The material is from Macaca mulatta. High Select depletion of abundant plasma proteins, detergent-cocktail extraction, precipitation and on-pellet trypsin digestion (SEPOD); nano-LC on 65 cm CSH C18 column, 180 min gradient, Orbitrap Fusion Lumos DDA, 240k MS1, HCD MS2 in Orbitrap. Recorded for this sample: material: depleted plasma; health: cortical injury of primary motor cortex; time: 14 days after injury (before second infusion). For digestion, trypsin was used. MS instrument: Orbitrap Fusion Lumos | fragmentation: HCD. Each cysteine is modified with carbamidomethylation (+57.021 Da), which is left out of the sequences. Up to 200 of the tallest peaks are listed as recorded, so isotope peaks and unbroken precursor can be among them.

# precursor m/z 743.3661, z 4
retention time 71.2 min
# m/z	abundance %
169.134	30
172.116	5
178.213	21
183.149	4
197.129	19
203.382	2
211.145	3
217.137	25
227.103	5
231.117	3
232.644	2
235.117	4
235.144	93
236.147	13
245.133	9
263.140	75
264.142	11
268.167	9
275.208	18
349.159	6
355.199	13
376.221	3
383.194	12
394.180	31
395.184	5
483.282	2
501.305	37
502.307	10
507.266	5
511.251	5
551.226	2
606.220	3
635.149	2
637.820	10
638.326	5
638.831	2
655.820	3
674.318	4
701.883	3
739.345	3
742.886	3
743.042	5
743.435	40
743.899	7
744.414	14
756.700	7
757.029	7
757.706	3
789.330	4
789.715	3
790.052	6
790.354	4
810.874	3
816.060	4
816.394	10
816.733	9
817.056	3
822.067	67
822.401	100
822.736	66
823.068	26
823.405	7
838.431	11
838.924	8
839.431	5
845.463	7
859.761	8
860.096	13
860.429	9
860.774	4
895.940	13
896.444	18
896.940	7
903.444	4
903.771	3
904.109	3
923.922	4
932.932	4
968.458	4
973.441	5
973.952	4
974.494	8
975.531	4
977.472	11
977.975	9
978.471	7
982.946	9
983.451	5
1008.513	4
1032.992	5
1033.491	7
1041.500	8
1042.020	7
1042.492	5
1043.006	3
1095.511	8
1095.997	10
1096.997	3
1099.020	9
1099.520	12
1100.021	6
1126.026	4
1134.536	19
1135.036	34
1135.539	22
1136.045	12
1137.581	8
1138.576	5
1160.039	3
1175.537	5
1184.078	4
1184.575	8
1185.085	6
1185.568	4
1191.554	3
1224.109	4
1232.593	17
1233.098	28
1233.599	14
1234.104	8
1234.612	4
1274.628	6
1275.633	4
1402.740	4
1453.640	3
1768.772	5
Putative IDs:
- YVMLPVADQYN[+0.9840]CIKHYEGSTVPEKK: 99%
Mods: deamidation on N11 | Precursor error: +1.7 ppm | Explained intensity: 77% | Bond coverage: 16 of 24 | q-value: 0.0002 | Residues whose order the peaks leave open: Y1-V2, C12-I13, Y16-E17, G18-V21, P22-E23
Assignments: 169.134 = int(PV-28), 183.149 = int(LP-28), 197.129 = int(PV), 211.145 = int(LP), 227.103 = int(PE), 231.117 = int(VM), 235.144 = a2, 236.147 = a2 13C, 245.133 = b2-18, 263.140 = b2, 264.142 = b2 13C, 268.167 = int(PVA), 275.208 = y2, 355.199 = int(PEK), 383.194 = int(PVAD), 394.180 = b3, 395.184 = b3 13C, 501.305 = y4, 502.307 = y4 13C, 507.266 = b4, 511.251 = int(PVADQ), 637.820 = y11(2+), 638.326 = y11(2+) 13C, 638.831 = y11(2+) 13C2, 674.318 = int(PVADQY), 756.700 = y19(3+), 757.029 = y19(3+) 13C, 789.715 = y20(3+), 790.052 = y20(3+) 13C, 822.067 = y21(3+), 822.401 = y21(3+) 13C, 822.736 = y21(3+) 13C2, 823.068 = y21(3+) 13C3, 838.431 = y14(2+), 845.463 = y8, 859.761 = y22(3+), 860.096 = y22(3+) 13C, 860.429 = y22(3+) 13C2, 895.940 = y15(2+), 896.444 = y15(2+) 13C, 896.940 = y15(2+) 13C2, 903.444 = y23(3+), 903.771 = y23(3+) 13C, 904.109 = y23(3+) 13C2, 968.458 = y16-18(2+), 977.472 = y16(2+), 977.975 = y16(2+) 13C, 978.471 = y16(2+) 13C2, 1032.992 = y17-17(2+), 1033.491 = y17-17(2+) 13C, 1041.500 = y17(2+), 1099.020 = y18(2+), 1099.520 = y18(2+) 13C, 1100.021 = y18(2+) 13C2, 1126.026 = y19-17(2+), 1134.536 = y19(2+), 1135.036 = y19(2+) 13C, 1135.539 = y19(2+) 13C2, 1136.045 = y19(2+) 13C3, 1137.581 = y10, 1138.576 = y10 13C, 1184.078 = y20(2+), 1184.575 = y20(2+) 13C, 1185.085 = y20(2+) 13C2, 1232.593 = y21(2+), 1233.098 = y21(2+) 13C, 1233.599 = y21(2+) 13C2, 1234.104 = y21(2+) 13C3, 1274.628 = y11, 1275.633 = y11 13C, 1402.740 = y12